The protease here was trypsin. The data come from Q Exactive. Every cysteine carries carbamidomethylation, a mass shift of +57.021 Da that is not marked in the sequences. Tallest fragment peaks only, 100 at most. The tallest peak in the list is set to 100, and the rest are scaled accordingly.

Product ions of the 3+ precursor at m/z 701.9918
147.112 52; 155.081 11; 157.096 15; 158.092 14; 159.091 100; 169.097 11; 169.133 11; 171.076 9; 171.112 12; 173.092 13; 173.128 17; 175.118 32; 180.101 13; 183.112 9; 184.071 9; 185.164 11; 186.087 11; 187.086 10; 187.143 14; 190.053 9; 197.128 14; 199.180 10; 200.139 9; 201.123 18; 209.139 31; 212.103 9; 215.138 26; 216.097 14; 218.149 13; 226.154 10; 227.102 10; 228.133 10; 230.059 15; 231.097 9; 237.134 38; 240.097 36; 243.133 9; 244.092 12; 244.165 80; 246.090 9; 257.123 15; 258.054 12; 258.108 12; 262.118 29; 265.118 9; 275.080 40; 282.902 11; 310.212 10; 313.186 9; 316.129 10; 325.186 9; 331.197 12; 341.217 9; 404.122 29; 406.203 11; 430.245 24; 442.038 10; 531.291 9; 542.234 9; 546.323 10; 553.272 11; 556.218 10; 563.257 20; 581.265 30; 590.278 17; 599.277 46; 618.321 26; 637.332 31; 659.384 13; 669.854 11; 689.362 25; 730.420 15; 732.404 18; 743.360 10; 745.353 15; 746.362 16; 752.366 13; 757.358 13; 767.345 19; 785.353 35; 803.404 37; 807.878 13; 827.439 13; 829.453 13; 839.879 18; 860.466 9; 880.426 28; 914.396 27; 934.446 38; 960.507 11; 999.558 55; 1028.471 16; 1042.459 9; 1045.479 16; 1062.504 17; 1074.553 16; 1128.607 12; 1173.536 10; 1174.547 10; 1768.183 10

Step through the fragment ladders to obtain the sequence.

The 3+ precursor ion, m/z 701.9918, has neutral mass 2102.954 Da.

y ions: C-terminus first, starting mass water plus a proton (19.018):
y1 147.112: +128.094 = K
y2 244.165: +97.053 = P
y3 430.245: +186.080 = W
y4 531.291: +101.046 = T
y5 618.321: +87.030 = S
y6 689.362: +71.041 = A
y7 803.404: +114.042 = N
y8 934.446: +131.042 = M
y9 1062.504: +128.058 = Q
Between the last y ion and the whole peptide (MH+): 1041.46 = residues not identified by this step

b series, read from the N-terminus, starting from a proton (1.007):
b2 237.134: +236.127 = a gap, perhaps H + V
b 599.277: +362.143 = residues not identified by this step
b 785.353: +186.076 = W
b 914.396: +129.043 = E
b 1042.459: +128.063 = Q

From these steps alone: [236.127][362.143]WEQQMNASTWPK.

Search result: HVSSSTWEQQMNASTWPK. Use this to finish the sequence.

236.127 = HV (calculated 236.127)
362.143 = SSST (calculated 362.144)
Calculated mass 2102.948 Da; observed 2102.954 Da.

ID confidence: 99%
Fragment matches: 147.112: y_1, 159.091: imm(W), 209.139: a_2, 226.154: y_2-H2O, 237.134: b_2, 244.165: y_2, 430.245: y_3, 531.291: y_4, 581.265: b_6-H2O, 599.277: b_6, 618.321: y_5, 689.362: y_6, 757.358: a_7, 767.345: b_7-H2O, 785.353: b_7, 803.404: y_7, 914.396: b_8, 934.446: y_8, 1042.459: b_9, 1045.479: y_9-NH3, 1062.504: y_9, 1173.536: y_10-NH3, 1174.547: y_10-NH3 isotope